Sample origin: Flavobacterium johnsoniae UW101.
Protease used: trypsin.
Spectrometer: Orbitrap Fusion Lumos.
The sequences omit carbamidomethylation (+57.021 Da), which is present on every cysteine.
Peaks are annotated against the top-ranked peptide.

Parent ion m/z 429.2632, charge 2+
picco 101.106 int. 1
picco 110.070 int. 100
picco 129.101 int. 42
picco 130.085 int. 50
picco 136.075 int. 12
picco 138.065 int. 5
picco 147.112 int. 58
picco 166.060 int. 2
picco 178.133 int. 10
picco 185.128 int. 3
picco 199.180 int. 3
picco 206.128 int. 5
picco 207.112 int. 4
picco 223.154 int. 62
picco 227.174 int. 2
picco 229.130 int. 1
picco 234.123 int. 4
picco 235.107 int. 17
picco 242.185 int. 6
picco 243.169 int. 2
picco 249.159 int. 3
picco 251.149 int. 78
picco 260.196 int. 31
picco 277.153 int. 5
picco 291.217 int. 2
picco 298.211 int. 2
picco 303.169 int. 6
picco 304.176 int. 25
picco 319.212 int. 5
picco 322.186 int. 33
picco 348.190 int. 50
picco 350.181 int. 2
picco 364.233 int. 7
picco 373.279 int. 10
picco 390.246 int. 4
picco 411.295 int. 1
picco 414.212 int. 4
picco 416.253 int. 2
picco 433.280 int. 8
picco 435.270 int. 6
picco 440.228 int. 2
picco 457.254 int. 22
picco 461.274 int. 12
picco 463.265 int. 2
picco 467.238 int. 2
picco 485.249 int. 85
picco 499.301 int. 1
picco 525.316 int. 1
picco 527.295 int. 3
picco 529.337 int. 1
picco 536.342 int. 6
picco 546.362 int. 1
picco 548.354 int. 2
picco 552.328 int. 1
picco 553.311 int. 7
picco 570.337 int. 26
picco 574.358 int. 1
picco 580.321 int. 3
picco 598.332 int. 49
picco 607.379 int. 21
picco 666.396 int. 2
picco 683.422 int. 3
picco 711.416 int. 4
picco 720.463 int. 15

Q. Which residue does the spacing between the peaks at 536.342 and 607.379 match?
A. The separation is 71.037, consistent with alanine (A) at residue mass 71.037.

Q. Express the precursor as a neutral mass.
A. 856.512 Da, from (m/z − 1.00728) × 2.

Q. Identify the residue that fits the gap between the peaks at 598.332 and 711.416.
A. The gap is 113.084, which matches leucine or isoleucine (L/I), residue mass 113.084.

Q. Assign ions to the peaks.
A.
| m/z | ion |
|---|---|
| 147.112 | y1 |
| 260.196 | y2 |
| 373.279 | y3 |
| 536.342 | y4 |
| 607.379 | y5 |
| 720.463 | y6 |
| 251.149 | b2 |
| 322.186 | b3 |
| 485.249 | b4 |
| 598.332 | b5 |
| 711.416 | b6 |
| 129.101 | y1-H2O |
| 130.085 | y1-NH3 |
| 242.185 | y2-H2O |
| 243.169 | y2-NH3 |
| 304.176 | b3-H2O |
| 467.238 | b4-H2O |
| 234.123 | b4-H2O++ |
| 580.321 | b5-H2O |
| 223.154 | a2 |
| 457.254 | a4 |
| 570.337 | a5 |
| 683.422 | a6 |
| 185.128 | int LA |
| 199.180 | int LL-CO |
| 207.112 | int AY-CO |
| 227.174 | int LL |
| 235.107 | int AY |
| 249.159 | int YL-CO |
| 277.153 | int YL |
| 348.190 | int LAY |
| 461.274 | int LAYL |
| 101.106 | imm(K) |
| 110.070 | imm(H) |
| 136.075 | imm(Y) |

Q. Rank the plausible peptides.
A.
#1 HLAYLLK (99%)

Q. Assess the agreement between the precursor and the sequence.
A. A theoretical m/z of 429.2658 puts the error at -6.1 ppm.

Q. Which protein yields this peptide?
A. Glyceraldehyde-3-phosphate dehydrogenase (Fjoh_4590, A5FB24), residues 41 to 47.